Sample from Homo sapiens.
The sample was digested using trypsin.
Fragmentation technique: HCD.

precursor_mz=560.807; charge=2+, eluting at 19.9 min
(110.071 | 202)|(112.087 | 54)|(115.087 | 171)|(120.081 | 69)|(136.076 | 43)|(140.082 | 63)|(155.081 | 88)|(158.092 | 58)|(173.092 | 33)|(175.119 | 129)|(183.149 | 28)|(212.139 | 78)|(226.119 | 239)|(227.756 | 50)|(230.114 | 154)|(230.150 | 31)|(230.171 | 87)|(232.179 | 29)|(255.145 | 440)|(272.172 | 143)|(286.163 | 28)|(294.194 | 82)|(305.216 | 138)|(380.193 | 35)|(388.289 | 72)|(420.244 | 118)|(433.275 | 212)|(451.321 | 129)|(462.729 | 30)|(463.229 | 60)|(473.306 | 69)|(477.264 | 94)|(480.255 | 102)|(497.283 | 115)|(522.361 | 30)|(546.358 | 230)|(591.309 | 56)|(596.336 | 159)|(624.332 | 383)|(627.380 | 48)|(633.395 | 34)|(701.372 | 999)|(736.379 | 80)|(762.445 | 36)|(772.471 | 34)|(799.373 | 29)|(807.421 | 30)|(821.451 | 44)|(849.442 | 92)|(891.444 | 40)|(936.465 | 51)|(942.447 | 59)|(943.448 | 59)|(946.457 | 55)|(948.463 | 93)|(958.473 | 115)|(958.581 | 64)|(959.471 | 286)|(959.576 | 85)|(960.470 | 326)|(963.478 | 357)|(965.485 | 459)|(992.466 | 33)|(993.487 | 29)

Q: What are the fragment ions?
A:
mz,ion
175.119,y1
272.172,y2
497.283,y4
701.372,y6
420.244,b1
477.264,b2
624.332,b3
849.442,b5
158.092,y1-NH3
255.145,y2-NH3
480.255,y4-NH3
596.336,a3
821.451,a5
112.087,imm R-NH3
120.081,imm F
305.216,tag ion

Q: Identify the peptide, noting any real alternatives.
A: (+304.21)-DGFPQPR
Estimated probability: 90%

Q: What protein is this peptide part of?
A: Zinc finger MYM-type protein 4 (ZMYM4, Q5VZL5), residues 1168 to 1174.

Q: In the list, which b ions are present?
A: b1, b2, b3 and b5.

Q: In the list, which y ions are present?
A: y1, y2, y4 and y6.

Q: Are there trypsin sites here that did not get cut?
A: Missed sites: 0.